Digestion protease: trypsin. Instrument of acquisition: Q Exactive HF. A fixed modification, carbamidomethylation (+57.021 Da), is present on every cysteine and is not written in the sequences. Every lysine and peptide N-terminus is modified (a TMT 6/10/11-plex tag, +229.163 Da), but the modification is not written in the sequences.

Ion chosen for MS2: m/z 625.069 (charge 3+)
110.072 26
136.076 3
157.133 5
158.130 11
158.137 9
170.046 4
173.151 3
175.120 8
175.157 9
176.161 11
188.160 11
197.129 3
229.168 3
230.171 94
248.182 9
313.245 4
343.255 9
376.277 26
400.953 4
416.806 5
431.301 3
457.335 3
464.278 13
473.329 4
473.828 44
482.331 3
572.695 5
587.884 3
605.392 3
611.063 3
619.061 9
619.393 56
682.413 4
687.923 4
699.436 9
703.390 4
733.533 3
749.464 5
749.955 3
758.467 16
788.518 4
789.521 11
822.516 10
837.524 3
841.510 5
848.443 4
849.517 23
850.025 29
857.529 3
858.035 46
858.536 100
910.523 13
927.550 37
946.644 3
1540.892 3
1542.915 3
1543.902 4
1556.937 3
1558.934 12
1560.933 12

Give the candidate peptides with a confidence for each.
LRAEIDNVKK (confidence 99%)

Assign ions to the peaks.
[(230.171, "tag ion"), (343.255, "b1"), (376.277, "y1"), (416.806, "y3^2+"), (464.278, "b6^2+"), (473.828, "y4^2+"), (482.331, "b2-NH3"), (587.884, "y6^2+"), (619.061, "precursor-H2O^3+"), (619.393, "precursor-NH3^3+"), (682.413, "b4-NH3"), (687.923, "y8^2+"), (699.436, "b4"), (733.533, "y2"), (749.464, "b9^2+"), (910.523, "b6-NH3"), (927.550, "b6"), (946.644, "y4")]

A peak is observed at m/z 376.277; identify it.
The ion y1 gives the peak at m/z 376.277; it corresponds to the last residue (K), charge 1+.